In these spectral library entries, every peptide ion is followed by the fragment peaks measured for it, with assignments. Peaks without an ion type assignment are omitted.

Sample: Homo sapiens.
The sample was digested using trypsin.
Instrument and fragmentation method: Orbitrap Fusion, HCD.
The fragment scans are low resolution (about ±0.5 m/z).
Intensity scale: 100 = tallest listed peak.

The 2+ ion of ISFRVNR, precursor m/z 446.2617
120.19 Th / 7 [imm. F]
158.07 Th / 6 [y1-17]
173.17 Th / 22 [a2]
175.17 Th / 51 [y1]
201.19 Th / 16 [b2]
289.26 Th / 7 [y2]
346.37 Th / 14 [y5^2]
388.32 Th / 19 [y3]
389.81 Th / 23 [y6^2]
437.61 Th / 82 [p-18^2]
504.33 Th / 9 [b4]
527.39 Th / 14 [y4-17]
528.42 Th / 4 [y4-17 iso1]
575.32 Th / 3 [a5]
603.37 Th / 5 [b5]
674.40 Th / 35 [y5-17]
675.38 Th / 18 [y5-17 iso1]
689.45 Th / 6 [a6]
717.45 Th / 23 [b6]
761.44 Th / 100 [y6-17]
762.42 Th / 55 [y6-17 iso1]
Confidence: very strong, 99%